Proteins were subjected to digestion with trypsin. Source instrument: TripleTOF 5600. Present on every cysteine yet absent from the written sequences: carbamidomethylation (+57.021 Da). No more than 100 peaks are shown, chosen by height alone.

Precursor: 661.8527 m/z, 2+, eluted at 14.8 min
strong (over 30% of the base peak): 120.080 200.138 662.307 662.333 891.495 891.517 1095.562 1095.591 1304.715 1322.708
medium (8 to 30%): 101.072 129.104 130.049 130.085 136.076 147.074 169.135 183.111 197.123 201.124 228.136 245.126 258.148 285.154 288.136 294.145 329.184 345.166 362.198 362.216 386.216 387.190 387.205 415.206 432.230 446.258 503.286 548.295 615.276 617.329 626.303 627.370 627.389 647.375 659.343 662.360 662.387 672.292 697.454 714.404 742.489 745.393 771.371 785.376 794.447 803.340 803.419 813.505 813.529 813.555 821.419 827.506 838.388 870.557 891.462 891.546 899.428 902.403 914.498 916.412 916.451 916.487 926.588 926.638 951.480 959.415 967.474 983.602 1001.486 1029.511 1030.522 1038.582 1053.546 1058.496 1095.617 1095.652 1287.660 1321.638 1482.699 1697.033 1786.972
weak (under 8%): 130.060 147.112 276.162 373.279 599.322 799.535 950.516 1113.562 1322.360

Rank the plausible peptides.
QVGFPFVSVSQK (0.90)

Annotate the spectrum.
147.112 y1
362.198 y3
548.295 y5
647.375 y6
794.447 y7
891.495 y8
446.258 y8++
1038.582 y9
1095.591 y10
228.136 b2
285.154 b3
432.230 b4
129.104 y1-H2O
130.085 y1-NH3
258.148 y2-NH3
415.206 b4-NH3
101.072 a1
200.138 a2
1322.708 precursor
617.329 internal PFVSVS
120.080 imm(F)

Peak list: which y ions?
y1, y3, y5, y6, y7, y8, y9 and y10.

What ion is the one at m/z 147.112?
m/z: 147.112 | Ion: y1 | Description: the last residue (K), charge 1+

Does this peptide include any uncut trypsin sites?
No missed cleavages.

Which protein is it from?
Aminopeptidase (A0AAF5D3Q1), residues 518 to 529 (not unique: other genes encoding it, 2).